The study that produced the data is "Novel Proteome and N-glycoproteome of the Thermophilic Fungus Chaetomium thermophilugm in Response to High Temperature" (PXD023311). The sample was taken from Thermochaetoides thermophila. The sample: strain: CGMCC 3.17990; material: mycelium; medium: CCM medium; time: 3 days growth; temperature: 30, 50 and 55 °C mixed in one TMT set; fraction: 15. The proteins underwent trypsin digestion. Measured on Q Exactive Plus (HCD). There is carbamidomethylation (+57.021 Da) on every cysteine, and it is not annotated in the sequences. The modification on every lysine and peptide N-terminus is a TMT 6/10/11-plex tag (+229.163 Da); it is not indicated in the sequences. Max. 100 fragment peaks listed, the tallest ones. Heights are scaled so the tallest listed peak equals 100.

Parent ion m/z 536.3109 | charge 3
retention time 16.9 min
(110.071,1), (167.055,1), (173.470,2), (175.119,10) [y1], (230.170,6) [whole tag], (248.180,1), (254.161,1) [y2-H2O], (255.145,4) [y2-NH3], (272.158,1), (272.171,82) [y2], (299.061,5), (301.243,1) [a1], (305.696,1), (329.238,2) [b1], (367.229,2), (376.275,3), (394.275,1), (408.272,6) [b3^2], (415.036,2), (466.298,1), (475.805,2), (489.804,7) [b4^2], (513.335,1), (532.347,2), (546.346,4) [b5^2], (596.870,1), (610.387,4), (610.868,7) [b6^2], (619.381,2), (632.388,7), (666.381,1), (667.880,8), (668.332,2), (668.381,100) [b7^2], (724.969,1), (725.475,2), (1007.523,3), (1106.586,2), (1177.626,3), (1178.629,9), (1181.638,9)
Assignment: VKEYIEDPR
Reliability: 0.99
Modifications: only the fixed ones
Elemental formula: C67[13C]8H121N15[15N]2O21
Mass error: -1.4 ppm
Bond coverage: 7 of 8
Protein match: dihydrolipoyllysine-residue succinyltransferase (CTHT_0048180, G0SAX9)
Order taken from the database: K2-E3